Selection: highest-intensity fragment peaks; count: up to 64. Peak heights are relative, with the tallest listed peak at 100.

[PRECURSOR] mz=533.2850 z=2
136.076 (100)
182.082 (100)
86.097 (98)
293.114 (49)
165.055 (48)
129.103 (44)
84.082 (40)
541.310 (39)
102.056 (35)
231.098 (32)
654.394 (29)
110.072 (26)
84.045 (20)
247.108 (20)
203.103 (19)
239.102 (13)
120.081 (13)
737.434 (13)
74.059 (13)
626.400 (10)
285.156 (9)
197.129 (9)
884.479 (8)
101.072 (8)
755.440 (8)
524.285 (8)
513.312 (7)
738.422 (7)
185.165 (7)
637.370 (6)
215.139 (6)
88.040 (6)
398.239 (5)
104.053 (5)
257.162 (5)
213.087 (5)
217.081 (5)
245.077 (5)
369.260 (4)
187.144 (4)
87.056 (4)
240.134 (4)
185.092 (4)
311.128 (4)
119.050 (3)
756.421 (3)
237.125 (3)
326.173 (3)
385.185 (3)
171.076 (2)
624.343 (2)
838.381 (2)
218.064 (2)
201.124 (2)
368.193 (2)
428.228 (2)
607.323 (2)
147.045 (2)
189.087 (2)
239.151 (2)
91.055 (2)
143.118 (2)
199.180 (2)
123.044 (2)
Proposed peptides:
1. KQNGIITEY (99%)
Monoisotopic mass: 1064.5502 Da
Precursor error: +4.9 ppm
Explained intensity: 74%
Bond coverage: 6 of 8
Protein: Receptor-type tyrosine-protein phosphatase delta (PTPRD, P23468)
Position in protein: 637-645
Species: Homo sapiens
Residues whose order the peaks leave open: K1-Q2, N3-G4
Labelled peaks:
* 182.08 = y1 +Y
* 311.13 = y2 +E
* 257.16 = b2 +KQ
* 428.23 = b4 +NG
* 541.31 = b5 +I
* 654.39 = b6 +I
* 755.44 = b7 +T
* 884.48 = b8 +E
* 293.11 = y2-H2O
* 239.15 = b2-H2O
* 240.13 = b2-NH3
* 637.37 = b6-NH3
* 737.43 = b7-H2O
* 738.42 = b7-NH3
* 513.31 = a5
* 626.40 = a6
* 524.29 = precursor-H2O++
* 187.14 = IT-CO internal
* 197.13 = IT-H2O internal
* 203.10 = TE-CO internal
* 213.09 = TE-H2O internal
* 215.14 = IT internal
* 231.10 = TE internal
* 285.16 = NGI internal
* 398.24 = NGII internal
* 74.06 = Imm-T
* 84.05 = Imm-E-H2O
* 84.08 = Imm-K-NH3
* 86.10 = Imm-L/I
* 87.06 = Imm-N
* 101.07 = Imm-Q
* 102.06 = Imm-E
* 136.08 = Imm-Y

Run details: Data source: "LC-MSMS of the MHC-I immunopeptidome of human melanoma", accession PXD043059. Taxonomy: Homo sapiens. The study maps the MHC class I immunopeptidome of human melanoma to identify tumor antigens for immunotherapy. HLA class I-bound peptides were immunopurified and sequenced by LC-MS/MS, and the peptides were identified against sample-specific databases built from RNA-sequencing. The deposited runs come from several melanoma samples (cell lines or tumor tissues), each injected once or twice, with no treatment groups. Recorded for this sample: extract: MHC class I immunoprecipitated peptides. Keep in mind that nobody digested this sample with a protease before measuring it. Run on orbitrap.